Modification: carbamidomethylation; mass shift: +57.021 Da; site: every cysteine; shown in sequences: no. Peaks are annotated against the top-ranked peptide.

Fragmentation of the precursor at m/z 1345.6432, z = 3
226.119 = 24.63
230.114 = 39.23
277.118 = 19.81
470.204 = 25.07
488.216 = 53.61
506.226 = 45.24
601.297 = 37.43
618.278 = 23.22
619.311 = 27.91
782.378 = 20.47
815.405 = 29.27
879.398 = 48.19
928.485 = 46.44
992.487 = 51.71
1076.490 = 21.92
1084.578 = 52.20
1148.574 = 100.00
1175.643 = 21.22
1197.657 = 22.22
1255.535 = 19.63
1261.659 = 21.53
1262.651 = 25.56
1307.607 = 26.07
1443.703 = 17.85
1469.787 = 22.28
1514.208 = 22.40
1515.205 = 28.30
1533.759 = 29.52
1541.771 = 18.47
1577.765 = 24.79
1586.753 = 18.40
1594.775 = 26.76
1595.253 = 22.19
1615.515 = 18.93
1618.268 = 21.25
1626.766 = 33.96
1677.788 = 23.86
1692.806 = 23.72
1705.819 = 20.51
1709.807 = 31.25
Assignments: none made
First choice: not identified
Observed mass: 4033.908 Da

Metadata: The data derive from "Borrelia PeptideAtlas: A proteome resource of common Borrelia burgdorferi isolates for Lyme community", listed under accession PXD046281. Species: Borreliella burgdorferi. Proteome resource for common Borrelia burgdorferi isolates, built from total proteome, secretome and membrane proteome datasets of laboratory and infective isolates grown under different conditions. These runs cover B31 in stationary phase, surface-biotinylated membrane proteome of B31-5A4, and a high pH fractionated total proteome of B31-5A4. The sample: run type: fraction series; strain: B31-5A4; extract: total proteome, high pH reversed-phase fractionation; fraction: fraction 8.